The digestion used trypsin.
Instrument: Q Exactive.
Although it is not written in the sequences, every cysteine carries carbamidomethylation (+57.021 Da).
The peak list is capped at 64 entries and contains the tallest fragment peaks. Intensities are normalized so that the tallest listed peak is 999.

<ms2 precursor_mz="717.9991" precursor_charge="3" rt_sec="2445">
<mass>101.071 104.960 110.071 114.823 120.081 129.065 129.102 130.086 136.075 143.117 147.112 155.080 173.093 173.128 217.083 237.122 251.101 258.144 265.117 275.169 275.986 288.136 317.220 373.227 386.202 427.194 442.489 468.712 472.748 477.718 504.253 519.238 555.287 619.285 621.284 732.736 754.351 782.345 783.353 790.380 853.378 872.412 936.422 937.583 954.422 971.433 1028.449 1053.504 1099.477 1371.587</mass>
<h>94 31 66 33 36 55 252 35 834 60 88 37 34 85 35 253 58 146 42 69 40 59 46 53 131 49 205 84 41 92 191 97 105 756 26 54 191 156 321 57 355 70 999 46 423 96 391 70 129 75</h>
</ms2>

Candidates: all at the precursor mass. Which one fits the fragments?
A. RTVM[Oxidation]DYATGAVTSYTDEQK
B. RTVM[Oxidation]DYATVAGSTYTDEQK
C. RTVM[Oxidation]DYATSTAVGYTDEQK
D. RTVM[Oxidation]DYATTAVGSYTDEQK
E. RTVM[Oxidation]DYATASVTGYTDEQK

B

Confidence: 99%
Assignments:
y1 147.112
y2 275.169
y4 519.238
y6 783.353
y8 971.433
y9 1028.449
y10 1099.477
b4 504.253
b5 619.285
b6 782.345
b7 853.378
b7 2+ 427.194
b8 954.422
b8 2+ 477.718
b9 1053.504
y1-H2O 129.102
y1-NH3 130.086
y2-NH3 258.144
y3-H2O 386.202
b5-CH4SO 555.287
b8-H2O 936.422
b8-H2O 2+ 468.712
a6 754.351
internal-AG 129.065
internal-AT-H2O 155.080
internal-AT 173.093
internal-TY-CO 237.122
internal-TY 265.117
Imm-Q 101.071
Imm-Y 136.075